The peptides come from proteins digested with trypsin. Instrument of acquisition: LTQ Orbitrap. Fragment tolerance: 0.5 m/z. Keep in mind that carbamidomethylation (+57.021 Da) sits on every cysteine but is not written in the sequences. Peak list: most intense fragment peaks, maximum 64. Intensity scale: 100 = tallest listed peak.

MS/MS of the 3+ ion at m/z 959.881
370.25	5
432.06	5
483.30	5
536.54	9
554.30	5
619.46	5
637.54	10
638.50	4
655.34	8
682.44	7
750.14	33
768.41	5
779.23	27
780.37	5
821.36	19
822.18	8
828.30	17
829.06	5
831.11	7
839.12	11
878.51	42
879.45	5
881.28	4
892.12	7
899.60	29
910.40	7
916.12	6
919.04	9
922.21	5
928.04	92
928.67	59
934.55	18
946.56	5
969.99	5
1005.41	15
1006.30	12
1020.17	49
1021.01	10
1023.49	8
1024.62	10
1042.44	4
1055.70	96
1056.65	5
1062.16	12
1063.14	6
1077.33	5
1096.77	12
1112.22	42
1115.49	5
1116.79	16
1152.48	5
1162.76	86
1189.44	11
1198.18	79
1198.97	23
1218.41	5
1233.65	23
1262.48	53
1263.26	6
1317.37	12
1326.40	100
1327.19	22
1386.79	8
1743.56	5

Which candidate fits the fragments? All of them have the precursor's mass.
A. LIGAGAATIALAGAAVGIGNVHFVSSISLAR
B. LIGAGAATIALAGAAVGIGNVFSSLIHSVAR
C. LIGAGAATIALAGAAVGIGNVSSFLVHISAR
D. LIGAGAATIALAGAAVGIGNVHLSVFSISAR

Best fit: B
The matched b and y ions number 21 for A, 24 for B, 22 for C and 22 for D.

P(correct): 0.99
Explained peaks:
m/z 432.06: y_4
m/z 682.44: y_6
m/z 1116.79: y_10
m/z 1386.79: y_13
m/z 779.23: y_15^2
m/z 828.30: y_16^2
m/z 899.60: y_18^2
m/z 928.04: y_19^2
m/z 1020.17: y_21^2
m/z 1055.70: y_22^2
m/z 1112.22: y_23^2
m/z 1162.76: y_24^2
m/z 1198.18: y_25^2
m/z 1233.65: y_26^2
m/z 1262.48: y_27^2
m/z 1326.40: y_29^2
m/z 483.30: b_6
m/z 554.30: b_7
m/z 655.34: b_8
m/z 768.41: b_9
m/z 1023.49: b_12
m/z 919.04: y_19-18^2
m/z 1189.44: y_25-18^2
m/z 821.36: b_10-18
m/z 934.55: b_11-18
m/z 822.18: b_10-18 13C